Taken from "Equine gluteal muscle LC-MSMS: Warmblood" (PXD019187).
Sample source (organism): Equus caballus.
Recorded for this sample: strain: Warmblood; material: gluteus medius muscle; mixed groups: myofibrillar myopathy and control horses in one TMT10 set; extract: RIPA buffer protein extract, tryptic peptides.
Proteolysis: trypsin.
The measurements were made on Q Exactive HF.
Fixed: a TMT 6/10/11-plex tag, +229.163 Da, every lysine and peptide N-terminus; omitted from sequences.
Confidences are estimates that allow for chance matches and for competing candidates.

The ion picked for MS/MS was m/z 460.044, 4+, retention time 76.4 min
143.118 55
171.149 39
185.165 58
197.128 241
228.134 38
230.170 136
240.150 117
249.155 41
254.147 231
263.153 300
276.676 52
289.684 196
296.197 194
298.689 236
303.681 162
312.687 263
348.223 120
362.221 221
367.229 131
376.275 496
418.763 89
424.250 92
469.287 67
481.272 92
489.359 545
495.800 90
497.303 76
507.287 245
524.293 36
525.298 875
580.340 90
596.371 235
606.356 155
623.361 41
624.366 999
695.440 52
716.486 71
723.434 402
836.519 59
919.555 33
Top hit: HGTVVLTALGGILK [0.99]
Modifications: only the fixed ones | Elemental formula: C79[13C]8H151N19[15N]2O21 | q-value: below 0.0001 | Protein: Myoglobin (MB, P68082) | Residues: 65-78 | Neutral mass: 1836.147 Da
Labelled peaks:
376.28,y1
489.36,y2
716.49,y5
367.23,b1
424.25,b2
525.30,b3
263.15,b3^2
624.37,b4
312.69,b4^2
723.43,b5
362.22,b5^2
836.52,b6
418.76,b6^2
469.29,b7^2
507.29,b3-18
254.15,b3-18^2
606.36,b4-18
303.68,b4-18^2
919.56,b7-18
495.80,b8-18^2
497.30,a3
596.37,a4
695.44,a5
228.13,int. LGG
230.17,tag ion